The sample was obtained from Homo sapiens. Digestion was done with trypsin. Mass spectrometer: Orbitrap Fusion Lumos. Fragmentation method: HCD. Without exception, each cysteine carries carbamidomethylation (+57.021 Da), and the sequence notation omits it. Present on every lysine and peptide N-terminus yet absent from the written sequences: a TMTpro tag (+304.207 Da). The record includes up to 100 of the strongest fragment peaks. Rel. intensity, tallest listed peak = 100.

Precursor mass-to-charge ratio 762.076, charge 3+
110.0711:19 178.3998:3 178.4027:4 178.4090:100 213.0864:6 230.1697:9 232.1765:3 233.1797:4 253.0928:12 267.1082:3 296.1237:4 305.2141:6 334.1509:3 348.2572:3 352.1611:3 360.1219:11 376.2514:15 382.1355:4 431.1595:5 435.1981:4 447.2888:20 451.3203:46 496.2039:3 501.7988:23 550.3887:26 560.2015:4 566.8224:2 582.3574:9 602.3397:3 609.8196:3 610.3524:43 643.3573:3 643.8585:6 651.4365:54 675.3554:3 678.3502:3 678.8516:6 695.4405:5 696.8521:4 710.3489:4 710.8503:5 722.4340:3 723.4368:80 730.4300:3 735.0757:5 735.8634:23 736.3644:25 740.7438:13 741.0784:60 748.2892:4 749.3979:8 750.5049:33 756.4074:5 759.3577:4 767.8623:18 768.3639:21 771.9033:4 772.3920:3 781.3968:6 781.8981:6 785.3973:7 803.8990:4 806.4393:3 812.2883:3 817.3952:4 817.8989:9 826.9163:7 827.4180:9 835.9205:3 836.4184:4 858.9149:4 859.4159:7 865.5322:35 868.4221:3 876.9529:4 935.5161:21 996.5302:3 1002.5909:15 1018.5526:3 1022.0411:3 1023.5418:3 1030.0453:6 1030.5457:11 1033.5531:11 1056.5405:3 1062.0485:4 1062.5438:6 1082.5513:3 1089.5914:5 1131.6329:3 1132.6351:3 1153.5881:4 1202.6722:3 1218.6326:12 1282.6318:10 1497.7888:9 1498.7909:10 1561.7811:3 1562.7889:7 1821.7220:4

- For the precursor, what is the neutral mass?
  The neutral mass is 2283.206 Da, from (m/z − 1.00728) × 3.

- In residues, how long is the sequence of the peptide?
  A total of 15 residues.

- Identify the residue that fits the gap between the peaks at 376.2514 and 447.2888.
  Taking the difference yields 71.0374, in agreement with alanine (A), residue mass 71.0371.

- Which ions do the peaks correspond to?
  y1 +K 451.3203
y2 +V 550.3887
y3 +T 651.4365
y4 +V 750.5049
y5 +D 865.5322
y6 +H 1002.5909
y6++ 501.7988
y7 +E 1131.6329
y8 +A 1202.6722
y9++ +M(ox) 675.3554
y11 +PD 1561.7811
y11++ 781.3968
b1 +A 376.2514
b2 +A 447.2888
b3 +Y 610.3524
b4 +L 723.4368
b6 +PD 935.5161
b7 +M(ox) 1082.5513
b8 +A 1153.5881
b9 +E 1282.6318
b10++ +H 710.3489
b11++ +D 767.8623
b12++ +V 817.3952
y9-CH4SO++ 643.3573
y11-CH4SO 1497.7888
y11-CH4SO++ 749.3979
y11-H2O++ 772.3920
b7-CH4SO 1018.5526
b8-CH4SO 1089.5914
b9-CH4SO 1218.6326
b13-H2O++ 858.9149
a1 348.2572
a3 582.3574
a4 695.4405
precursor-CH4SO+++ 740.7438
precursor-NH3+++ 756.4074
internal PD 213.0864
internal HD 253.0928
internal EH 267.1082
internal HDV 352.1611
internal PDM(ox) 360.1219
internal EHD 382.1355
internal PDM(ox)A 431.1595
internal PDM(ox)AE 560.2015
imm H 110.0711
tag ion 305.2141
b10++ M+1 710.8503
b11++ M+1 768.3639
y11++ M+1 781.8981
b13-H2O++ M+1 859.4159
y7 M+1 1132.6351
y11-CH4SO M+1 1498.7909

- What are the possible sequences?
  AAYLPDM(ox)AEHDVTVK
Est. probability: 99%

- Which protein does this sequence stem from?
  Xaa-Arg dipeptidase (PM20D2, Q8IYS1), residues 195 to 209.

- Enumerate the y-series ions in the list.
  y1, y2, y3, y4, y5, y6, y7, y8, y9 and y11.

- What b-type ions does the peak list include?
  b1, b2, b3, b4, b6, b7, b8, b9, b10, b11 and b12.